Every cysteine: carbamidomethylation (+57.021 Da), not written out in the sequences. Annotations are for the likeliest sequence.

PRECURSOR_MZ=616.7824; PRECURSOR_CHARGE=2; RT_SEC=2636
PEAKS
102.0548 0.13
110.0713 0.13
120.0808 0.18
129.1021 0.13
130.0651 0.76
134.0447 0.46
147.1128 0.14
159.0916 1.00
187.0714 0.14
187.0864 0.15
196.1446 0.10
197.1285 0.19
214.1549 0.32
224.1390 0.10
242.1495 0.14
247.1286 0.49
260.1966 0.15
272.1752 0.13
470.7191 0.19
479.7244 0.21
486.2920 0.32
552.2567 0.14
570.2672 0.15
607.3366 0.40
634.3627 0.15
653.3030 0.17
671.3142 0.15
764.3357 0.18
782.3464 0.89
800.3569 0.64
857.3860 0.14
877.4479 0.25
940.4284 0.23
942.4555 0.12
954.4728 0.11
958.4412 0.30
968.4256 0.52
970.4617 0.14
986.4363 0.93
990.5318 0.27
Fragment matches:
134.0447 y1 +D
247.1286 y2 +L
552.2567 y9^2+
187.0714 b2 +EG
570.2672 b5 +VFH
671.3142 b6 +T
800.3569 b7 +E
986.4363 b8 +W
653.3030 b6-H2O
782.3464 b7-H2O
968.4256 b8-H2O
102.0548 a1
958.4412 a8
110.0713 immonium H
120.0808 immonium F
159.0916 immonium W
Hits:
1. EGVFHTEWLD | 98%
Mods: none
Theoretical neutral mass: 1231.5510 Da
Error: -0.6 ppm
Cleavages seen: 7 of 9
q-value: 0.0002
Observed mass: 1231.550 Da
Order not fixed by the main ion series: V3-H5

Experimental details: Digest: trypsin. Note that the data were acquired on Orbitrap Exploris 480 with HCD fragmentation.